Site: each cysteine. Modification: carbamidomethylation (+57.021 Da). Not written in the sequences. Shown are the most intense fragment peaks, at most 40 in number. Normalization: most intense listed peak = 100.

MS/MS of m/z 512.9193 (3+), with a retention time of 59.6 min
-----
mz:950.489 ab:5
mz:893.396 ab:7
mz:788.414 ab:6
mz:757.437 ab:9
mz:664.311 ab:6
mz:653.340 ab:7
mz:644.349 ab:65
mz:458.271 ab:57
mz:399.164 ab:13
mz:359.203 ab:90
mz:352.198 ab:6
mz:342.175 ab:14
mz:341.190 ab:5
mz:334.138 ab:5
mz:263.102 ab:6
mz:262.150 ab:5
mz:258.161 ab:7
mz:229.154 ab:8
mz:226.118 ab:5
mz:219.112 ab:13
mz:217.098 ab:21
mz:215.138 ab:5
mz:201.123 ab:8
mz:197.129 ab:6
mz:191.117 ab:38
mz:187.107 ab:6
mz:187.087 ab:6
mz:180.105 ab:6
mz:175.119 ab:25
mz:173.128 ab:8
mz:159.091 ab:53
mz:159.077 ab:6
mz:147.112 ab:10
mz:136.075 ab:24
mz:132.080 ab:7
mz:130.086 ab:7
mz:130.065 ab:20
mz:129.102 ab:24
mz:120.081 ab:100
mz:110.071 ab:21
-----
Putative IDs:
#1 AFDTGSSNLWVPSR, 99%
Mods: none
Elemental formula: C68H101N19O22
Monoisotopic mass: 1535.7369 Da
Precursor mass error: -0.5 ppm
Intensity explained: 69%
Protein: Napsin-A (NAPSA, O96009)
Protein positions: 94-107
Taxon: Homo sapiens
Observed mass: 1535.736 Da
Fragment assignments: 120.081 = imm F, 159.077 = TG internal, 159.091 = imm W, 175.119 = y1, 180.105 = y3++, 191.117 = a2, 197.129 = VP internal, 219.112 = b2, 262.150 = y2, 263.102 = FD internal, 334.138 = b3, 341.190 = y3-H2O, 342.175 = y3-NH3, 359.203 = y3, 458.271 = y4, 644.349 = y5, 757.437 = y6, 893.396 = b9

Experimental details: The sample derives from Homo sapiens. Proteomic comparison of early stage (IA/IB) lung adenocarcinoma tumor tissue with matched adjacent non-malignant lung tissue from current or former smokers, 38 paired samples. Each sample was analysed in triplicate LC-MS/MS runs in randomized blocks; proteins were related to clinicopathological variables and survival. Sample details: material: lung tissue; clinical group: lung adenocarcinoma tumor; method: nanoLC-MS/MS, Q Exactive Plus, data-dependent, label-free. Ion dissociation was performed by HCD.